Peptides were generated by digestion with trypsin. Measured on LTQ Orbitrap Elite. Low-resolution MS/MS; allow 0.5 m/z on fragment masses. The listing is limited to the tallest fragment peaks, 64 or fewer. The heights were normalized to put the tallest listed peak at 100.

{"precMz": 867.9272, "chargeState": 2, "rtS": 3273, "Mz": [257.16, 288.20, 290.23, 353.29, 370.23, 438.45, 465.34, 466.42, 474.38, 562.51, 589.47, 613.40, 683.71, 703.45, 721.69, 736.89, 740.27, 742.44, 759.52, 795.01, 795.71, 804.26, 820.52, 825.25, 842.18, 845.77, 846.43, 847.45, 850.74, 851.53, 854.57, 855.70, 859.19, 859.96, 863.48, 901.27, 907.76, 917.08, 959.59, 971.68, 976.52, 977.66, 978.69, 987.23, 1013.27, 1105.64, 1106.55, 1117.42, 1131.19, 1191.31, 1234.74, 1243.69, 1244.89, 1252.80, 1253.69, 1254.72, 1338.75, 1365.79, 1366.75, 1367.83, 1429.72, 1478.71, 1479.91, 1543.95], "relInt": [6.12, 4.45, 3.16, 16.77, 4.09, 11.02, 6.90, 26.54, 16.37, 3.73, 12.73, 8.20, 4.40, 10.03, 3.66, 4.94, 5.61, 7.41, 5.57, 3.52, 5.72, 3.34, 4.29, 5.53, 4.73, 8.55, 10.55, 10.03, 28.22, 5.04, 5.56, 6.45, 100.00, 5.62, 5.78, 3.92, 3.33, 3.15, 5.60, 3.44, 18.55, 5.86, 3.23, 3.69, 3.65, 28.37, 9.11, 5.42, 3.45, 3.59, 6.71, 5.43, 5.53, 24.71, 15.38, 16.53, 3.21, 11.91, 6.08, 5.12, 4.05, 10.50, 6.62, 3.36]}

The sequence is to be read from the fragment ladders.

The precursor, m/z 867.9272 with charge state 2+, has neutral mass 1733.840 Da.

From the C-terminus, the y series, with water plus one proton (19.018) as its origin:
y2 288.20: +269.18 = a gap, perhaps L/I + R
y? 474.38: +186.18 = a gap, perhaps W, or A + D, or E + G, or S + V
y? 589.47: +115.09 = D
y? 703.45: +113.98 = N
y? 863.48: +160.03 = C(+57.02)
y? 976.52: +113.04 = L/I
y? 1105.64: +129.12 = E
y? 1252.80: +147.16 = F
y? 1365.79: +112.99 = L/I
y? 1478.71: +112.92 = L/I
Between the last y ion and the whole peptide (MH+): 256.14 = possibly K/Q + K/Q

b series, read from the N-terminus, beginning at a proton (1.007):
b2 257.16: +256.15 = possibly K/Q + K/Q
b3 370.23: +113.07 = L/I
b? 759.52: +389.29 = an unresolved gap

Result: [256.15]LLFELC[Carbamidomethyl]ND[186.18][269.18], incomplete where a mass is shown. L = Leu or Ile.

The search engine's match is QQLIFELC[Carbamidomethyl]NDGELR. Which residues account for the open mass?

The gap of 256.15 is QQ, calculated 256.117.
The gap of 186.18 is GE, calculated 186.064.
The gap of 269.18 is LR, calculated 269.185.
Whole peptide: calculated 1733.841 Da, measured 1733.840.

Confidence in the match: 0.99
Fragment ions: 257.16 [b2], 288.20 [y2], 353.29 [b3-17], 370.23 [b3], 465.34 [b4-18], 466.42 [b4-17], 474.38 [y4], 589.47 [y5], 613.40 [b5-17], 703.45 [y6], 742.44 [b6-17], 759.52 [b6], 846.43 [y7-17], 854.57 [b7-18], 855.70 [b7-17], 859.19 [p-18^2], 863.48 [y7], 959.59 [y8-17], 976.52 [y8], 977.66 [y8 13C], 1105.64 [y9], 1106.55 [y9 13C], 1234.74 [y10-18], 1243.69 [b10-18], 1252.80 [y10], 1253.69 [y10 13C], 1365.79 [y11], 1366.75 [y11 13C], 1429.72 [b12-18], 1478.71 [y12], 1479.91 [y12 13C], 1543.95 [b13-17]